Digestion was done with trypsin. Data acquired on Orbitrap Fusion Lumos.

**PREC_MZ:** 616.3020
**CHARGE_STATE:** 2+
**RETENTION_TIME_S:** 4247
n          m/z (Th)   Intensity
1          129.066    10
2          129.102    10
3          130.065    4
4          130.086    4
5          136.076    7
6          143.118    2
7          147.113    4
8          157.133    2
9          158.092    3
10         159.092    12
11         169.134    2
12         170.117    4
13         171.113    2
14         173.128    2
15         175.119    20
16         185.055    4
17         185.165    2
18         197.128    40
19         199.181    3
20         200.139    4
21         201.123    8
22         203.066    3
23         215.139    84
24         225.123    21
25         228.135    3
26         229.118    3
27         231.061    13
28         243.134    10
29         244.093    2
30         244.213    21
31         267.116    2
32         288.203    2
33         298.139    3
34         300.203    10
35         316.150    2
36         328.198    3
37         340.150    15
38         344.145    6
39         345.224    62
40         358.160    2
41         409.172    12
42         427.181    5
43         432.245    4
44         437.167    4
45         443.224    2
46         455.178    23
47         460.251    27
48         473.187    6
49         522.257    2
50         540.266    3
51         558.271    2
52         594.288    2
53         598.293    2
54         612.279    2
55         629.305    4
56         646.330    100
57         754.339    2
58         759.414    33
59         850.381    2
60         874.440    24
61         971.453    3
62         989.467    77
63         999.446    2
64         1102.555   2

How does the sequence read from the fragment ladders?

Since the precursor at m/z 616.3020 has charge 2+, its neutral mass is 1230.589 Da.

With water plus a proton (19.018) as the starting point, the y ladder from the C-terminus reads:
y1 175.119: +156.101 = R
y2 288.203: +113.084 = L/I
y3 345.224: +57.021 = G
y4 460.251: +115.027 = D
y5 646.330: +186.079 = W
y6 759.414: +113.084 = L/I
y7 874.440: +115.026 = D
y8 989.467: +115.027 = D
y9 1102.555: +113.088 = L/I
Spacing between the final y ion and MH+: 129.04 = E

b fragments, read from the N-terminus, starting with one proton (1.007):
b2 243.134: +242.127 = maybe E + L/I, or K + N; order not shown
b3 358.160: +115.026 = D
b4 473.187: +115.027 = D

With a calculated mass of 1230.588 Da, EIDDIWDGIR is the matched peptide. The steps do not tell L from I, so the letters chosen there are not shown by the ladders.

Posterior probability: 99%
Annotation: y1+ 175.119, y2+ 288.203, y3+ 345.224, y4+ 460.251, y5+ 646.330, y6+ 759.414, y7+ 874.440, y8+ 989.467, y9+ 1102.555, b2+ 243.134, b3+ 358.160, b4+ 473.187, y1-NH3+ 158.092, y3-NH3+ 328.198, y4-NH3+ 443.224, y5-NH3+ 629.305, y8-H2O+ 971.453, b2-H2O+ 225.123, b3-H2O+ 340.150, b4-H2O+ 455.178, b6-H2O+ 754.339, a2+ 215.139, int GI-CO 143.118, int GI 171.113, int ID-CO 201.123, int DD-CO 203.066, int ID 229.118, int DD 231.061, int IDD 344.145, imm W 159.092